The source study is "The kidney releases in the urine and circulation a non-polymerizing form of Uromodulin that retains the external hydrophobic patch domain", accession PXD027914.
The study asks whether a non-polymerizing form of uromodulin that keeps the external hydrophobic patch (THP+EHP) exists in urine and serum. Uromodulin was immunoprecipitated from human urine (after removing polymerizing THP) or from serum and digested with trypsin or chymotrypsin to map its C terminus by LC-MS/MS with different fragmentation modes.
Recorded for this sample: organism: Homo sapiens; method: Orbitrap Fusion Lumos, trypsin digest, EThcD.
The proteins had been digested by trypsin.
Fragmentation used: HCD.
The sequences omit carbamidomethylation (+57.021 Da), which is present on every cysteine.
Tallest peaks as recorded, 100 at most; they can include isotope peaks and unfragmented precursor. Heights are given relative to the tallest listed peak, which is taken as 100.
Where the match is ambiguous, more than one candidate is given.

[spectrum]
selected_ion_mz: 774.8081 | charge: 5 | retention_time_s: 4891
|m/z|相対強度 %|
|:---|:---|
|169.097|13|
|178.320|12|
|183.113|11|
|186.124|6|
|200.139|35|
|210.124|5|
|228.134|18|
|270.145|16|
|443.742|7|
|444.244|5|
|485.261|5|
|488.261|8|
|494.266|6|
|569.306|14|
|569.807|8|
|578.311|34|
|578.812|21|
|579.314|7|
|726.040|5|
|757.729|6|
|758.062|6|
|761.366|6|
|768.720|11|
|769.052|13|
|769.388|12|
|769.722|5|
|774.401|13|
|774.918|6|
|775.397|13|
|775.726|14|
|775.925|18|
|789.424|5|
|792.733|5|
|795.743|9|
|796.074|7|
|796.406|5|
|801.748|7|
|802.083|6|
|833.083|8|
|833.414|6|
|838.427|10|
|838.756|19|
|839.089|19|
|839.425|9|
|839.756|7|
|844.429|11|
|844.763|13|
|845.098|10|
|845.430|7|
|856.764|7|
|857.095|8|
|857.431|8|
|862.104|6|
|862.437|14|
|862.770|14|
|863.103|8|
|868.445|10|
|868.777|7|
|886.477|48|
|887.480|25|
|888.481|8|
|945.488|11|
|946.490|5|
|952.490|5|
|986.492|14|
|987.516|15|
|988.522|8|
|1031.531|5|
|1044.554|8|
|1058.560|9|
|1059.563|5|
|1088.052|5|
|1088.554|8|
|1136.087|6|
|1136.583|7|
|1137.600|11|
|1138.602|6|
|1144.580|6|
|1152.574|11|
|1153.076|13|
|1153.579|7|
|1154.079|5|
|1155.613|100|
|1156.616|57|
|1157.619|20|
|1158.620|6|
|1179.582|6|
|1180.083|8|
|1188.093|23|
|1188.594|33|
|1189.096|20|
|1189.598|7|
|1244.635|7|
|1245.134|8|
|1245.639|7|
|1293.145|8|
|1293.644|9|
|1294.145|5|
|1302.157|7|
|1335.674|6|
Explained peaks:
488.261	y4
789.424	y7
886.477	y8
443.742	y8(2+)
987.516	y9
494.266	y9(2+)
1058.560	y10
1155.613	y11
578.311	y11(2+)
228.134	b2
844.429	b23(3+)
186.124	y2-H2O
485.261	y9-H2O(2+)
1137.600	y11-H2O
569.306	y11-H2O(2+)
210.124	b2-H2O
1136.087	b21-NH3(2+)
1293.145	b24-NH3(2+)
200.139	a2
169.097	int PA
270.145	int PAT
444.244	int KVES
569.807	y11-H2O(2+)+i
578.812	y11(2+)+i
579.314	y11(2+)+2i
844.763	b23(3+)+i
845.098	b23(3+)+2i
845.430	b23(3+)+3i
887.480	y8+i
888.481	y8+2i
988.522	y9+i
1059.563	y10+i
1136.583	b21-NH3(2+)+i
1138.602	y11-H2O+i
1156.616	y11+i
1157.619	y11+2i
1158.620	y11+3i
1293.644	b24-NH3(2+)+i
1294.145	b24-NH3(2+)+2i
Interpretation: QVPNAGHHHLLVDQKVESLNANEAIPATPTSIHFGK (prob. 90%)
Mods: none
Chemical formula: C171H269N51O52
Theoretical neutral mass: 3868.9973 Da
Error: +1.8 ppm
Share of listed intensity explained: 51%
Bonds covered: 8 of 35
Stretches of unproven order: Q1-V2, P3-E23, A24-I25, T30-I32, H33-K36